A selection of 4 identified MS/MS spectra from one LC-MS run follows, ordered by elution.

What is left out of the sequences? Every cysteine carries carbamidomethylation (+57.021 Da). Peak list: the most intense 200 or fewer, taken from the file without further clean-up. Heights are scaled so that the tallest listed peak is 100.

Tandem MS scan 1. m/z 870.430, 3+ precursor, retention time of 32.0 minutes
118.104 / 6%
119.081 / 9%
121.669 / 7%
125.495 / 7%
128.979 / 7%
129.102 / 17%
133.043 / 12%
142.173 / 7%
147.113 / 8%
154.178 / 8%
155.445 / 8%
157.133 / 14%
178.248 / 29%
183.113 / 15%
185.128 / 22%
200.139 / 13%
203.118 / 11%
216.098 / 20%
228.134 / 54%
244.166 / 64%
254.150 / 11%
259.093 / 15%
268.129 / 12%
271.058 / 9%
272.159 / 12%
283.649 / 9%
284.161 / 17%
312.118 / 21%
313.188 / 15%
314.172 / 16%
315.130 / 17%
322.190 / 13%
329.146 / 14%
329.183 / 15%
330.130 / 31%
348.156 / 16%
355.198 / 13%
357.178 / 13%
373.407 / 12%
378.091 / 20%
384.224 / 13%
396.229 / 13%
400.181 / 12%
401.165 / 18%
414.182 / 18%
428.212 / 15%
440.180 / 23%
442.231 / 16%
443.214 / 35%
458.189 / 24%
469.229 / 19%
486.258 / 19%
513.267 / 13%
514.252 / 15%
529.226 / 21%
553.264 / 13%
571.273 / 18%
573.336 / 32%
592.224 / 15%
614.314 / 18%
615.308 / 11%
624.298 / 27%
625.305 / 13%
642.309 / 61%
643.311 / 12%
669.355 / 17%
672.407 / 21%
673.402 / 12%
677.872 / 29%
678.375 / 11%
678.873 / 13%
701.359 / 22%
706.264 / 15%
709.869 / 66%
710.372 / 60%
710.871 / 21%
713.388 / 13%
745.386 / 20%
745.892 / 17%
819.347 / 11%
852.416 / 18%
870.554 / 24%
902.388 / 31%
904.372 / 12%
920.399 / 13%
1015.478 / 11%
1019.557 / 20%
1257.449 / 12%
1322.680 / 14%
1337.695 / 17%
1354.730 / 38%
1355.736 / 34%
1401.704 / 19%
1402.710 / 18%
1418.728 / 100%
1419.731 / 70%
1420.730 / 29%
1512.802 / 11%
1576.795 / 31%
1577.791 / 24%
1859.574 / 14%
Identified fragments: 147.113 y_1 +K, 244.166 y_2 +P, 573.336 y_5 +NSK, 672.407 y_6 +V, 1019.557 y_9 +TM[+15.9949]V, 1418.728 y_13, 709.869 y_13^2, 745.386 y_14^2 +A, 1576.795 y_15 +S, 228.134 b_2 +IN, 329.183 b_3 +T, 706.264 b_6 +CCG, 819.347 b_7 +L, 920.399 b_8 +T, 129.102 y_1-H2O, 1354.730 y_13-CH4SO, 1401.704 y_13-NH3, 677.872 y_13-CH4SO^2, 701.359 y_13-NH3^2, 713.388 y_14-CH4SO^2, 1512.802 y_15-CH4SO, 902.388 b_8-H2O, 1015.478 b_9-H2O, 200.139 a_2, 254.150 int. GLT-H2O, 272.159 int. GLT, 313.188 int. VVN, 348.156 int. TM[+15.9949]V, 357.178 int. APST, 378.091 int. CCG, 400.181 int. PSTN, 133.043 imm. C(cam), 678.375 y_13-CH4SO^2 isotope, 678.873 y_13-CH4SO^2 2nd isotope, 710.372 y_13^2 isotope, 710.871 y_13^2 2nd isotope, 745.892 y_14^2 isotope, 1355.736 y_13-CH4SO isotope, 1402.710 y_13-NH3 isotope, 1419.731 y_13 isotope, 1420.730 y_13 2nd isotope, 1577.791 y_15 isotope
Rank 1: INTCCGLTISAPSTNTM[+15.9949]VVNSKPK, 0.99

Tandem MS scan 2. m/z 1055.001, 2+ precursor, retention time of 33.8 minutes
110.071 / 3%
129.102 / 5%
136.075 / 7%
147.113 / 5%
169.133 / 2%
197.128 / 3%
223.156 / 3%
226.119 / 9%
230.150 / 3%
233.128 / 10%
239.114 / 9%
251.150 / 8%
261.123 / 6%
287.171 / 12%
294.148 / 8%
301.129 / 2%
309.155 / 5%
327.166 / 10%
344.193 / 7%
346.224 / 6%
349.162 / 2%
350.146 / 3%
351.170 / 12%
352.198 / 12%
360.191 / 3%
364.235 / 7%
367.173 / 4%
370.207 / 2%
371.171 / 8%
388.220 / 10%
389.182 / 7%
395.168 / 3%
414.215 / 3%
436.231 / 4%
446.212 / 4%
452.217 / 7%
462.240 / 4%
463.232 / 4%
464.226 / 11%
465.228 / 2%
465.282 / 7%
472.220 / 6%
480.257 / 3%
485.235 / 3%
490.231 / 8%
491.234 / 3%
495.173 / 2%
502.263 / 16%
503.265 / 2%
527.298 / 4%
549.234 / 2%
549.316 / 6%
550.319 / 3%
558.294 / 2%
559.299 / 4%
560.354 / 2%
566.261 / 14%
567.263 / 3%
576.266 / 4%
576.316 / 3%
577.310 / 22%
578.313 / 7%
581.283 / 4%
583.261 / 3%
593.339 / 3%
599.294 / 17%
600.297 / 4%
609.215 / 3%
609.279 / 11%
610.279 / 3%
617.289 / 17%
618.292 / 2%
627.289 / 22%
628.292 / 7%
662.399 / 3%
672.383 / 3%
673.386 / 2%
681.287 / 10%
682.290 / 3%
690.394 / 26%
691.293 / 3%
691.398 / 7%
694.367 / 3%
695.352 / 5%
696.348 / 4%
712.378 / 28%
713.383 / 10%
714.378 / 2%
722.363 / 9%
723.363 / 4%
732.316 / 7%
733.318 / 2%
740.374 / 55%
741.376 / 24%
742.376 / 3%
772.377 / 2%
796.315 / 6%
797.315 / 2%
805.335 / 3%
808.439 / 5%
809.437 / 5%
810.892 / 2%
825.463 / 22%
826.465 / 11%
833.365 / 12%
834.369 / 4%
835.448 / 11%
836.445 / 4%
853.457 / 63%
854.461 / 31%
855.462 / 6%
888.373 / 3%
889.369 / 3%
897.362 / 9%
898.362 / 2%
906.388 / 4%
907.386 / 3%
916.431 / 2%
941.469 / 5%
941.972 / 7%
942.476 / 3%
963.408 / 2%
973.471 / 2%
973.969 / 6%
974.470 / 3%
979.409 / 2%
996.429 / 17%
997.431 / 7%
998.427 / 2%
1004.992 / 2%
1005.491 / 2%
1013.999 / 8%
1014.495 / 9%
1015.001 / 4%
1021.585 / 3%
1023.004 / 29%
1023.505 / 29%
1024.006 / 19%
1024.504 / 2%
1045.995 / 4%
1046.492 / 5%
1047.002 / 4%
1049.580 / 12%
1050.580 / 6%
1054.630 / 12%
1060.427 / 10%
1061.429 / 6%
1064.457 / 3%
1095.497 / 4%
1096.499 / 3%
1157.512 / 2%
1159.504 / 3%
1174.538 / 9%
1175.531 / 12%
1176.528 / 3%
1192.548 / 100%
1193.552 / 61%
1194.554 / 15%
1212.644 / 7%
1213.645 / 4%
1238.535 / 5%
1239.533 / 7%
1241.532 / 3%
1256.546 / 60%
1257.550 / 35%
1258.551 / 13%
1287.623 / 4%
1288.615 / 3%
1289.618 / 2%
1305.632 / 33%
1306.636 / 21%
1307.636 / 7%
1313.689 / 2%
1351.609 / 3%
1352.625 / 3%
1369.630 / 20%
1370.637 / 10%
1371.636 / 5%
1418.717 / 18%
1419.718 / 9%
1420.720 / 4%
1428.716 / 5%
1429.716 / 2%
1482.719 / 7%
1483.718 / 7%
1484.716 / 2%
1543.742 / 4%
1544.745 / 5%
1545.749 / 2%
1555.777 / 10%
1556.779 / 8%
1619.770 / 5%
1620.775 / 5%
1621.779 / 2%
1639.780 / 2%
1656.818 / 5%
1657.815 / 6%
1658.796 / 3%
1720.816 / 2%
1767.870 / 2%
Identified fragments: 147.113 y_1 +K, 294.148 y_2 +M[+15.9949], 351.170 y_3 +G, 452.217 y_4 +T, 566.261 y_5 +N, 681.287 y_6 +D, 796.315 y_7 +D, 897.362 y_8 +T, 1060.427 y_9 +Y, 1159.504 y_10 +V, 1256.546 y_11 +P, 1369.630 y_12 +L, 1482.719 y_13 +L, 1619.770 y_14 +H, 1720.816 y_15 +T, 973.471 y_17^2 +PQ, 261.123 b_2 +YP, 389.182 b_3 +Q, 490.231 b_4 +T, 627.289 b_5 +H, 740.374 b_6 +L, 853.457 b_7 +L, 1049.580 b_9 +PV, 1212.644 b_10 +Y, 1313.689 b_11 +T, 1428.716 b_12 +D, 1543.742 b_13 +D, 772.377 b_13^2, 129.102 y_1-H2O, 230.150 y_2-CH4SO, 287.171 y_3-CH4SO, 388.220 y_4-CH4SO, 502.263 y_5-CH4SO, 549.234 y_5-NH3, 617.289 y_6-CH4SO, 732.316 y_7-CH4SO, 833.365 y_8-CH4SO, 996.429 y_9-CH4SO, 1095.497 y_10-CH4SO, 1192.548 y_11-CH4SO, 1238.535 y_11-H2O, 1305.632 y_12-CH4SO, 1351.609 y_12-H2O, 1418.717 y_13-CH4SO, 1555.777 y_14-CH4SO, 1656.818 y_15-CH4SO, 916.431 y_16-NH3^2, 941.469 y_17-CH4SO^2, 371.171 b_3-H2O, 472.220 b_4-H2O, 609.279 b_5-H2O, 722.363 b_6-H2O, 835.448 b_7-H2O, 1639.780 b_14-H2O, 233.128 a_2, 599.294 a_5, 712.378 a_6, 825.463 a_7, 1021.585 a_9, 1023.004 precursor-CH4SO^2, 1045.995 precursor-H2O^2, 169.133 int. PV-CO, 197.128 int. PV, 223.156 int. HL-CO, 226.119 int. PQ, 239.114 int. TH, 251.150 int. HL, 309.155 int. PQT-H2O, 327.166 int. PQT, 349.162 int. QTH-H2O, 352.198 int. THL, 360.191 int. PVY, 364.235 int. HLL, 367.173 int. QTH, 464.226 int. PQTH, 465.282 int. THLL, 480.257 int. QTHL, 495.173 int. YTDD, 576.266 int. PVYTD, 577.310 int. PQTHL, 690.394 int. PQTHLL, 691.293 int. PVYTDD, 110.071 imm. H, 136.075 imm. Y, 465.228 int. PQTH isotope, 491.234 b_4 isotope, 503.265 y_5-CH4SO isotope, 567.263 y_5 isotope, 578.313 int. PQTHL isotope, 600.297 a_5 isotope, 610.279 b_5-H2O isotope, 618.292 y_6-CH4SO isotope, 628.292 b_5 isotope, 682.290 y_6 isotope, 691.398 int. PQTHLL isotope, 713.383 a_6 isotope, 723.363 b_6-H2O isotope, 733.318 y_7-CH4SO isotope, 741.376 b_6 isotope, 742.376 b_6 2nd isotope, 797.315 y_7 isotope, 826.465 a_7 isotope, 834.369 y_8-CH4SO isotope, 836.445 b_7-H2O isotope, 854.461 b_7 isotope, 855.462 b_7 2nd isotope, 898.362 y_8 isotope, 941.972 y_17-CH4SO^2 isotope, 942.476 y_17-CH4SO^2 2nd isotope, 997.431 y_9-CH4SO isotope, 998.427 y_9-CH4SO 2nd isotope, 1023.505 precursor-CH4SO^2 isotope, 1024.006 precursor-CH4SO^2 2nd isotope, 1024.504 precursor-CH4SO^2 3rd isotope, 1046.492 precursor-H2O^2 isotope, 1047.002 precursor-H2O^2 2nd isotope, 1050.580 b_9 isotope, 1061.429 y_9 isotope, 1096.499 y_10-CH4SO isotope, 1193.552 y_11-CH4SO isotope, 1194.554 y_11-CH4SO 2nd isotope, 1213.645 b_10 isotope, 1239.533 y_11-H2O isotope, 1257.550 y_11 isotope, 1258.551 y_11 2nd isotope, 1306.636 y_12-CH4SO isotope, 1307.636 y_12-CH4SO 2nd isotope, 1370.637 y_12 isotope, 1371.636 y_12 2nd isotope, 1419.718 y_13-CH4SO isotope, 1420.720 y_13-CH4SO 2nd isotope, 1429.716 b_12 isotope, 1483.718 y_13 isotope, 1484.716 y_13 2nd isotope, 1544.745 b_13 isotope, 1545.749 b_13 2nd isotope, 1556.779 y_14-CH4SO isotope, 1620.775 y_14 isotope, 1621.779 y_14 2nd isotope, 1657.815 y_15-CH4SO isotope
Rank 1: YPQTHLLPVYTDDNTGM[+15.9949]K, 0.99

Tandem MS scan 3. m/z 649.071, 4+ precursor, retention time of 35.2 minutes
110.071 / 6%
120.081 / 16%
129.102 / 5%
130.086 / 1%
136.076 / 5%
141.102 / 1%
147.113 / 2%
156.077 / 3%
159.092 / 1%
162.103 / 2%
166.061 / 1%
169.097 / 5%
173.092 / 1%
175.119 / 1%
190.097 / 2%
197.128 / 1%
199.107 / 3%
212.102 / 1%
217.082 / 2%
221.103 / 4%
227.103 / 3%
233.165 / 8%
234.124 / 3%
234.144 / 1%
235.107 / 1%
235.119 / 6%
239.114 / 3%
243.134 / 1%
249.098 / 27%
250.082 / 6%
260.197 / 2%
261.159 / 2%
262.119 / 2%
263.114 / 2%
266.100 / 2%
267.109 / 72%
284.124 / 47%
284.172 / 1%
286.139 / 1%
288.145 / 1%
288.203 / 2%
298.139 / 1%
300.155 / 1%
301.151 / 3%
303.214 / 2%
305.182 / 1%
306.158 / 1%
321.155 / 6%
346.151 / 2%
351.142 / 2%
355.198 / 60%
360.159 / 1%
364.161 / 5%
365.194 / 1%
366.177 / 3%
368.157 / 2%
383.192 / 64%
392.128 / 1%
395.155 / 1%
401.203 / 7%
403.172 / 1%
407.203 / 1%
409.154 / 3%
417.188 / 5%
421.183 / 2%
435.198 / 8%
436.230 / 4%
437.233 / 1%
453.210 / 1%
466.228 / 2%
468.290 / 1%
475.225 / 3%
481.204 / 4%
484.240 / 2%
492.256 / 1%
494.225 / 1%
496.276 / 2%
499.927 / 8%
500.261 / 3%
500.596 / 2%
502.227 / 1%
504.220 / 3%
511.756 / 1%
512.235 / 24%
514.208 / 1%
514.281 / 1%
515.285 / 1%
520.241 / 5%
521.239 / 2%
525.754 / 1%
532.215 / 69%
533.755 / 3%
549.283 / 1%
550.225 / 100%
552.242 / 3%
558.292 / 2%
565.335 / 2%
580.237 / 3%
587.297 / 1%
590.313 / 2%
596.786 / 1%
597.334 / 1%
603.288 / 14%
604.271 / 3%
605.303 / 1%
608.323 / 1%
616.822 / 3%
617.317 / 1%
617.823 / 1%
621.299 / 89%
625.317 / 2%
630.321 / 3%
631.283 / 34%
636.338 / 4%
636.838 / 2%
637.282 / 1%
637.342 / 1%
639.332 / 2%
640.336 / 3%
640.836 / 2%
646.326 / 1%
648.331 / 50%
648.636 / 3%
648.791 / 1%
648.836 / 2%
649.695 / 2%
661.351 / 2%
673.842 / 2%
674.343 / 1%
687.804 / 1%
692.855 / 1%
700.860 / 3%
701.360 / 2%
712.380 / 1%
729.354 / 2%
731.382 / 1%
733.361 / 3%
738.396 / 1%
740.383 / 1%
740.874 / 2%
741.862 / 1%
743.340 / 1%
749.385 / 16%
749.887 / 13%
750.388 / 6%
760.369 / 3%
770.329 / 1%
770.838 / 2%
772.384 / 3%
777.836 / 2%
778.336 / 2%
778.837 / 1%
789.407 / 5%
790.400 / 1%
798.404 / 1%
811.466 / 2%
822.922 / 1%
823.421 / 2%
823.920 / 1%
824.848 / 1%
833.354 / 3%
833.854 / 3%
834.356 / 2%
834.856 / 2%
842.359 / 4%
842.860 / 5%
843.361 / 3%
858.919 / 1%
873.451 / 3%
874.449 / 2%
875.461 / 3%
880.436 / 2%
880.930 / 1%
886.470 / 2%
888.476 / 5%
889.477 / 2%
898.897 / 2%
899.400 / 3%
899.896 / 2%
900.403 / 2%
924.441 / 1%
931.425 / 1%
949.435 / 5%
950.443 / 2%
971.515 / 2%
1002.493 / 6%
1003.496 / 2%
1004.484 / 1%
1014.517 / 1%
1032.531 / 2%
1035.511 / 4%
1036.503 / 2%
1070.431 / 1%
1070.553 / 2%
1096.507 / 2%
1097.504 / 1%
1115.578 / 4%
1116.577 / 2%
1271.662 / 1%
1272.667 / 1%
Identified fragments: 147.113 y_1 +K, 303.214 y_2 +R, 646.326 y_5 +NND, 760.369 y_6 +N, 873.451 y_7 +L, 1002.493 y_8 +E, 1115.578 y_9 +I, 558.292 y_9^2, 1271.662 y_11 +GV, 636.338 y_11^2, 700.860 y_12^2 +E, 749.385 y_13^2 +P, 499.927 y_13^3, 822.922 y_14^2 +F, 880.436 y_15^2 +D, 587.297 y_15^3, 365.194 b_3 +LNH, 436.230 b_4 +A, 733.361 b_7 +PEA, 949.435 b_9 +TD, 475.225 b_9^2, 1096.507 b_10 +F, 129.102 y_1-H2O, 130.086 y_1-NH3, 743.340 y_6-NH3, 549.283 y_9-H2O^2, 740.383 y_13-H2O^2, 740.874 y_13-NH3^2, 931.425 b_9-H2O, 110.071 imm. H, 120.081 imm. F, 437.233 b_4 isotope, 500.261 y_13^3 isotope, 500.596 y_13^3 2nd isotope, 636.838 y_11^2 isotope, 637.342 y_11^2 2nd isotope, 701.360 y_12^2 isotope, 749.887 y_13^2 isotope, 750.388 y_13^2 2nd isotope, 823.421 y_14^2 isotope, 823.920 y_14^2 2nd isotope, 874.449 y_7 isotope, 880.930 y_15^2 isotope, 950.443 b_9 isotope, 1003.496 y_8 isotope, 1097.504 b_10 isotope, 1116.577 y_9 isotope, 1272.667 y_11 isotope
Rank 1: LNHAPEATDFPEGVIELNNNDRK, 0.90

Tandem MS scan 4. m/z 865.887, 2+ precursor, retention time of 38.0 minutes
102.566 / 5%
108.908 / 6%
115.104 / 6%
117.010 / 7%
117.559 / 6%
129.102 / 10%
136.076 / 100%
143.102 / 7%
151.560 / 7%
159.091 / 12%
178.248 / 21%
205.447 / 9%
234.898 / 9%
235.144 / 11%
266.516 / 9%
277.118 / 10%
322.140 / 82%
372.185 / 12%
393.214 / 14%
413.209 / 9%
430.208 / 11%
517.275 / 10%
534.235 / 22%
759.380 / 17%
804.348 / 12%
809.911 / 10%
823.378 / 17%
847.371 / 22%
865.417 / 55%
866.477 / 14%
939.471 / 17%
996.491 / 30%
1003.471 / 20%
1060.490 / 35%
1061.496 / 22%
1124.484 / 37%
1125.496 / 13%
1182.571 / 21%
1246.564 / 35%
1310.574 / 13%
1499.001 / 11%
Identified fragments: 823.378 y_7, 534.235 y_9^2 +PM[+15.9949], 1124.484 y_10 +G, 1310.574 y_11 +W, 322.140 b_3 +SAY, 129.102 y_1-H2O, 759.380 y_7-CH4SO, 1003.471 y_9-CH4SO, 1060.490 y_10-CH4SO, 1246.564 y_11-CH4SO, 136.076 imm. Y, 159.091 imm. W, 1061.496 y_10-CH4SO isotope, 1125.496 y_10 isotope
Rank 1: SAYVWGPM[+15.9949]GPM[+15.9949]FNNK, 0.90

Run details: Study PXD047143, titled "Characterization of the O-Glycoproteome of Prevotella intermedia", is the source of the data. The sample under study is from Prevotella intermedia ATCC 25611 = DSM 20706. The sample: strain: ATCC 25611. The sample was digested using trypsin. Recorded on Orbitrap Fusion Lumos.